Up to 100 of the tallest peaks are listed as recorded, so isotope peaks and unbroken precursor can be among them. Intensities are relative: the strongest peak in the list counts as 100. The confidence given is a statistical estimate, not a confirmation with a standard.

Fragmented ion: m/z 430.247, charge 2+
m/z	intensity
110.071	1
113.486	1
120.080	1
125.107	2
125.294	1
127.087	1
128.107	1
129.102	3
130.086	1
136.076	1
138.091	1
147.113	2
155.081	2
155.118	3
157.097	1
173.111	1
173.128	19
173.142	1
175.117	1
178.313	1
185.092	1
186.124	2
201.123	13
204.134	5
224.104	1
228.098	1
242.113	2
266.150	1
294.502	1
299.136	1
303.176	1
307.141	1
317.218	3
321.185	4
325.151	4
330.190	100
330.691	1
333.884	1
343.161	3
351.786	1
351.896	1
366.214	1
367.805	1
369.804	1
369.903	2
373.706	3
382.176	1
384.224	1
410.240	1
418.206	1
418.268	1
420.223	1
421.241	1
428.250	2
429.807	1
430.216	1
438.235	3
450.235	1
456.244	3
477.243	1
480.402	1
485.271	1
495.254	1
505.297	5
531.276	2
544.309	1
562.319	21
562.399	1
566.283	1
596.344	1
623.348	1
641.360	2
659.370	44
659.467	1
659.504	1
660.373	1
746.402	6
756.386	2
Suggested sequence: LSPGSTIGK
Chance of being right: 0.99
Mods: none
Elemental formula: C37H66N10O13
Explained intensity: 85%
Cleavages seen: 8 of 8
Order not fixed by the main ion series: none
Fragment matches:
127.087 int PG-CO
129.102 y(1)-H2O
130.086 y(1)-NH3
147.113 y(1)
155.081 int PG
157.097 int SP-CO
173.128 a(2)
185.092 int SP
186.124 y(2)-H2O
201.123 b(2)
204.134 y(2)
224.104 int SPG-H2O
242.113 int SPG
317.218 y(3)
321.185 y(7)-H2O 2+
330.190 y(7) 2+
330.691 y(7) 2+ isotope
343.161 int PGST
373.706 y(8) 2+
418.268 y(4)
421.241 prec-H2O 2+
456.244 int PGSTI
505.297 y(5)
544.309 y(6)-H2O
562.319 y(6)
641.360 y(7)-H2O
659.370 y(7)
660.373 y(7) isotope
746.402 y(8)

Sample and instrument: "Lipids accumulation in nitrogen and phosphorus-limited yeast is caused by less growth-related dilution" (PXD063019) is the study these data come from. The study's record names Yarrowia lipolytica and Rhodotorula toruloides. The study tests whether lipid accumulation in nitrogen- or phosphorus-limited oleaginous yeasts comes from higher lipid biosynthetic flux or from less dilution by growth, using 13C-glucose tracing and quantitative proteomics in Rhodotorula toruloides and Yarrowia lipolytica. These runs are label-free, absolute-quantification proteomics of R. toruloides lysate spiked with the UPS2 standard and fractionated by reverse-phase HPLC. Sample conditions: strain: IFO0880; material: cells; method: label-free data-dependent acquisition, Orbitrap Fusion Lumos. The proteins were cleaved with trypsin. Precursor fragmentation: HCD.